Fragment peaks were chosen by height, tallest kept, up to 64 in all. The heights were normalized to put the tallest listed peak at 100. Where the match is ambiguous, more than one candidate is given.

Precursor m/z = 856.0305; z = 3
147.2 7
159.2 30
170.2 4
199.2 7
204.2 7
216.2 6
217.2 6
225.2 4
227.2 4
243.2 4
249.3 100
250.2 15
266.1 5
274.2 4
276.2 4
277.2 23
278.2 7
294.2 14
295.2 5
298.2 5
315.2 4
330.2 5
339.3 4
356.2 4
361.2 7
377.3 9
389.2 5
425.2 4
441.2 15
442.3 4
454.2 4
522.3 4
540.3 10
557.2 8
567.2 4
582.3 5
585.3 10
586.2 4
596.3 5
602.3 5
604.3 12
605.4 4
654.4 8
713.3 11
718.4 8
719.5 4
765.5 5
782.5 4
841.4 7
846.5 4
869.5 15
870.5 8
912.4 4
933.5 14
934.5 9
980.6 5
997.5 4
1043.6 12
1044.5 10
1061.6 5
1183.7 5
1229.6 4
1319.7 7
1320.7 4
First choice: YIMDNSHQQSDWQSQNYM[+15.9949]FK, probability 99%
PTMs: oxidation on M18; Molecular formula: C111H156N30O37S2; Intensity explained: 51%; Cleavages seen: 10 of 19; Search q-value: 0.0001; Observed mass: 2565.070 Da; Order not shown by the fragments: Y1-I2, M3-D11
Interpreted peaks: 249.3 a2, 159.2 Imm-W, 277.2 b2, 441.2 y3, 294.2 y2, 933.5 y7, 1043.6 y8-H2O, 604.3 y4, 934.5 y7 M+1, 718.4 y5, 147.2 y1, 1319.7 b11, 1061.6 y8, 442.3 y3 M+1, 1320.7 b11 M+1, 605.4 y4 M+1, 719.5 y5 M+1, 1229.6 y9-H2O, 276.2 y2-H2O, 846.5 y6

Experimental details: The specimen is from Apis mellifera. Experimental condition: material: hemocytes; extract: cell-surface tryptic shaving peptides. The digest was prepared with trypsin. These are HCD spectra acquired on Orbitrap Exploris 240. MS2 resolution: low (0.5 m/z tolerance).